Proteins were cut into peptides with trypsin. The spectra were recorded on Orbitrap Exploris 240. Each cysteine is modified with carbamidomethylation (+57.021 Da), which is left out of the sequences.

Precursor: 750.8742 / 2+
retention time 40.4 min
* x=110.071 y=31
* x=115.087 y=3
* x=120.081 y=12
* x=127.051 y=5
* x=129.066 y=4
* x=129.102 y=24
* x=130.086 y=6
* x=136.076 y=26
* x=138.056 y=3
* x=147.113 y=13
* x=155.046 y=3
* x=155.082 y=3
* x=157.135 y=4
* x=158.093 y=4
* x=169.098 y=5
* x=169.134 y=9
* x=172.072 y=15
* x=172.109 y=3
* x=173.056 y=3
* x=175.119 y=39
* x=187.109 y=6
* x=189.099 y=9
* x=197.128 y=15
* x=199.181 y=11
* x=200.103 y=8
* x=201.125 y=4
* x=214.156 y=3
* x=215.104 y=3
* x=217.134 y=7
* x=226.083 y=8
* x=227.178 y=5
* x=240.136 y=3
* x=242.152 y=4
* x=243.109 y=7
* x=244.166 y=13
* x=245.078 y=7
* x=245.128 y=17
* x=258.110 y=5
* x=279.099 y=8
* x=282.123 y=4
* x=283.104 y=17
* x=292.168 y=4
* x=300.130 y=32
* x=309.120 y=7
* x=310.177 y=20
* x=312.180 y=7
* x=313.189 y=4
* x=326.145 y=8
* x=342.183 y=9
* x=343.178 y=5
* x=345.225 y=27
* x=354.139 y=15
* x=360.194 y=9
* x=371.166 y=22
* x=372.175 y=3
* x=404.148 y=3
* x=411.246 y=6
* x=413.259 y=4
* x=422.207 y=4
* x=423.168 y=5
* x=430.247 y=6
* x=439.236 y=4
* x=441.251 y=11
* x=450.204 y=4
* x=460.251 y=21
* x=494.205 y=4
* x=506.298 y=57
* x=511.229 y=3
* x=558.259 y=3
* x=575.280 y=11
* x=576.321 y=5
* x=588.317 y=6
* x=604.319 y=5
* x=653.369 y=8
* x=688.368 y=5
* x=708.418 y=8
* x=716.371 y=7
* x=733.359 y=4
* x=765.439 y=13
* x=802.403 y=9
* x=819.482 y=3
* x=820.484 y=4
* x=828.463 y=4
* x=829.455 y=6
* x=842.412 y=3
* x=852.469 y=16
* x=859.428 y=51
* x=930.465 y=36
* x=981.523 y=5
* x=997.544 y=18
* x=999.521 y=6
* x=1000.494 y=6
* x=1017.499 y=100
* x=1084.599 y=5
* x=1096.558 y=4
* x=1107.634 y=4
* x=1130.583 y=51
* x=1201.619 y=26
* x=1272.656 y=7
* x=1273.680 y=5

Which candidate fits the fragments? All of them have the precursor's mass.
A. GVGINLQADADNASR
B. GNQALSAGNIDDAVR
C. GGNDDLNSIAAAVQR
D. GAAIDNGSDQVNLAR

Option B. b and y ions that find a matching peak: 2 for A, 14 for B, 2 for C and 4 for D.

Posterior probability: 99%
Peak labels: y10 at 1017.50, y8 at 859.43, y11 at 1130.58, y1 at 175.12, y9 at 930.47, b3 at 300.13, y3 at 345.23, y12 at 1201.62, b4 at 371.17, y4 at 460.25, b3-NH3 at 283.10, b4-NH3 at 354.14, b2 at 172.07, y5 at 575.28, y7 at 802.40, QA internal at 200.10, NQ internal at 243.11, y6 at 688.37, QAL internal at 313.19, LS internal at 201.13, AG internal at 129.07, b3-H2O at 282.12, y1-NH3 at 158.09, b2-NH3 at 155.05, QA-CO internal at 172.11
Probably co-isolated: LLSTSPALQGTPASR (2+), giving y7 at 716.37, y8 at 829.46, y10 at 997.54, y13 at 1272.66